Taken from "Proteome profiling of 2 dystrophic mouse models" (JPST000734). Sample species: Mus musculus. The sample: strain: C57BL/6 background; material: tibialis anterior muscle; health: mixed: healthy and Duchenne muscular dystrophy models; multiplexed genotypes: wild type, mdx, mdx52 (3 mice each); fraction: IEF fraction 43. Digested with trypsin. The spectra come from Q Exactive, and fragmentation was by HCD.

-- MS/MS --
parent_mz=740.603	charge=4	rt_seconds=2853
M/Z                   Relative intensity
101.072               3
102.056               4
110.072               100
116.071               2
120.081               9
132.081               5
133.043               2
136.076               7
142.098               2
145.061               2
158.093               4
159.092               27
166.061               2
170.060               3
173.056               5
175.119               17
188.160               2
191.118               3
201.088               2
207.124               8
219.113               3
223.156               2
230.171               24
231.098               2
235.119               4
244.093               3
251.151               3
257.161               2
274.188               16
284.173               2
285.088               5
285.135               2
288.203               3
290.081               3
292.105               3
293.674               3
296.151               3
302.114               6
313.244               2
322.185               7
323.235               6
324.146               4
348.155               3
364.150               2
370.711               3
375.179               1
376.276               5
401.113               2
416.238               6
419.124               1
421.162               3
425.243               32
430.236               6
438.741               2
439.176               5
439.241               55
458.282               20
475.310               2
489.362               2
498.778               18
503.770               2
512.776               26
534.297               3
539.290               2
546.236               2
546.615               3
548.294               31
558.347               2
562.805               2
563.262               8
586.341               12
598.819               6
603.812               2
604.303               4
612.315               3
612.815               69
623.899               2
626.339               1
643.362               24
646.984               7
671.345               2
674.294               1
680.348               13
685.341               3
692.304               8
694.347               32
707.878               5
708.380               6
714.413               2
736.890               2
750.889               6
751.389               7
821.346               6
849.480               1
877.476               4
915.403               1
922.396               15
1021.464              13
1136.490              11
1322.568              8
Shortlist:
1. (+229.16)-K(+100.02)QGPHFAEYLHWDVTEEC(+57.02)EVR, probability 90%
Modifications: a TMT 6/10/11-plex tag on the N-terminus, succinylation on K1 and carbamidomethylation on C18; Elemental formula: C129[13C]4H192N33[15N]O41S; Theoretical neutral mass: 2958.3809 Da; Intensity explained: 80%; Cleavages seen: 19 of 20; Organism: Mus musculus; Measured neutral mass: 2958.383 Da
Ions assigned: 175.119: y1+, 274.188: y2+, 563.262: y4+, 692.304: y5+, 821.346: y6+, 922.396: y7+, 1021.464: y8+, 1136.490: y9+, 1322.568: y10+, 458.282: b1+, 586.341: b2+, 293.674: b2++, 643.362: b3+, 322.185: b3++, 370.711: b4++, 877.476: b5+, 439.241: b5++, 512.776: b6++, 548.294: b7++, 612.815: b8++, 694.347: b9++, 750.889: b10++, 546.615: b11+++, 646.984: b13+++, 158.093: y1-NH3+, 257.161: y2-NH3+, 546.236: y4-NH3+, 674.294: y5-H2O+, 626.339: b3-NH3+, 430.236: b5-H2O++, 503.770: b6-H2O++, 539.290: b7-H2O++, 603.812: b8-H2O++, 604.303: b8-NH3++, 685.341: b9-H2O++, 558.347: a2+, 849.480: a5+, 191.118: internal FA-CO, 201.088: internal AE, 207.124: internal PH-CO, 219.113: internal FA, 223.156: internal LH-CO, 231.098: internal TE, 235.119: internal PH, 251.151: internal LH, 285.135: internal HF, 290.081: internal EC(+57.02), 296.151: internal HW-CO, 302.114: internal WD, 324.146: internal HW, 348.155: internal FAE, 364.150: internal AEY, 401.113: internal EEC(+57.02)-H2O, 419.124: internal EEC(+57.02), 439.176: internal HWD, 101.072: imm Q, 102.056: imm E, 110.072: imm H, 120.081: imm F, 133.043: imm C(cam), 136.076: imm Y, 159.092: imm W, 230.171: tag ion, 751.389: b10++ iso1